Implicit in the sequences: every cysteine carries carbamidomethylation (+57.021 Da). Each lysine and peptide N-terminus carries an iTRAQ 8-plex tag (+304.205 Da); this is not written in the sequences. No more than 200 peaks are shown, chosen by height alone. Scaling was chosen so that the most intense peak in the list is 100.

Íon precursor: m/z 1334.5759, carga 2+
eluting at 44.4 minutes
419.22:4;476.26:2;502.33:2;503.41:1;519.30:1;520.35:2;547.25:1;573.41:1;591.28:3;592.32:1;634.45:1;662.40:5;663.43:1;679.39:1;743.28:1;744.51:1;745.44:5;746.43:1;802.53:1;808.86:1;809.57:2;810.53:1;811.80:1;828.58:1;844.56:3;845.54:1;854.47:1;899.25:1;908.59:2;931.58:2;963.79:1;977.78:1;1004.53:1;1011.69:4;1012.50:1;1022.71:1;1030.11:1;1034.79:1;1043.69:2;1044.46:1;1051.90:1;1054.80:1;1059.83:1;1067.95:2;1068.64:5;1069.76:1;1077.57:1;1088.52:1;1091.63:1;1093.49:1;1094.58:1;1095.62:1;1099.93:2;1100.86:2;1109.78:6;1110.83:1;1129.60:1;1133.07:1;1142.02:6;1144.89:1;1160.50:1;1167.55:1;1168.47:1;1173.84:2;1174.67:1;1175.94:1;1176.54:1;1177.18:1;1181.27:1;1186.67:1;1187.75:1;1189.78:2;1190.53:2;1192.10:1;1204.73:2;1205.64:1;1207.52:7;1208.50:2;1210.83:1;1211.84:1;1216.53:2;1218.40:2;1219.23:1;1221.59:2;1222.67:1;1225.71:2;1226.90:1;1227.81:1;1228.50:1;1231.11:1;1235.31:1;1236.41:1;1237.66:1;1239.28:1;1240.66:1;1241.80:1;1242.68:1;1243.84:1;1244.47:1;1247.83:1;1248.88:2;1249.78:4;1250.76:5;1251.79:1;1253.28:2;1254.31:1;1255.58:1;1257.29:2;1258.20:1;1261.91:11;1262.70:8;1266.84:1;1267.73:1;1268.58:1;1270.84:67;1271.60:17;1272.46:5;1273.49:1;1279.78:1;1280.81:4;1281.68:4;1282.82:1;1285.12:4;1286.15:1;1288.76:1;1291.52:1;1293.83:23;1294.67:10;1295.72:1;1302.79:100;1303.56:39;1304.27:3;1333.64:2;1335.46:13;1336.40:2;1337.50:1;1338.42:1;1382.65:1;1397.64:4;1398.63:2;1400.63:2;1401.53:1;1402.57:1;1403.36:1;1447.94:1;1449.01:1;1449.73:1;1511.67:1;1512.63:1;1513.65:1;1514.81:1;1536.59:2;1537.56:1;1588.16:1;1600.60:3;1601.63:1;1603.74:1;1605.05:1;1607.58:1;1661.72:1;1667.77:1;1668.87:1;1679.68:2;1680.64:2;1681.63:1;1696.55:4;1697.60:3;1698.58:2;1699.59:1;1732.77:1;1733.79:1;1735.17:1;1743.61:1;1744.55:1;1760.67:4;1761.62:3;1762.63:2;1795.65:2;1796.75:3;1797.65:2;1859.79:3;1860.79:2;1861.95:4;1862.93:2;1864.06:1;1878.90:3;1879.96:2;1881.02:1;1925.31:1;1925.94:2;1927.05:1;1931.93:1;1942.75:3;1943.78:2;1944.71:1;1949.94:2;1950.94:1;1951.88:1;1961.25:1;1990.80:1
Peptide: NTAAM[+15.9949]VCSLENREECLM[+15.9949]CGS [highly likely, 90%]
Theoretical neutral mass: 2667.1374 Da
Mass error: -0.1 ppm
Intensity explained: 10%
Cleavages seen: 8 of 19
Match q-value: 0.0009
Protein match: Ribonucleoside-diphosphate reductase (Rrm1, A0A8I5Y915)
Location: 777-796
Measured neutral mass: 2667.137 Da
Fragment assignments: 1600.60 -> y13 | 1760.67 -> y14 | 1859.79 -> y15 | 419.22 -> b1 | 591.28 -> b3 | 662.40 -> b4 | 809.57 -> b5 | 908.59 -> b6 | 1068.64 -> b7 | 1397.64 -> b10 | 1796.75 -> b13 | 502.33 -> b2-H2O | 1250.76 -> b9-H2O | 503.41 -> b2-H2O isotope | 592.32 -> b3 isotope | 663.43 -> b4 isotope | 810.53 -> b5 isotope | 1069.76 -> b7 isotope | 1251.79 -> b9-H2O isotope | 1398.63 -> b10 isotope | 1601.63 -> y13 isotope | 1761.62 -> y14 isotope | 1797.65 -> b13 isotope | 1860.79 -> y15 isotope

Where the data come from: Organism of origin: Rattus rattus. Proteolysis: trypsin. Note that the data were acquired on LTQ Orbitrap Velos with CID fragmentation. Fragments were measured at unit resolution, so match them within 0.5 m/z.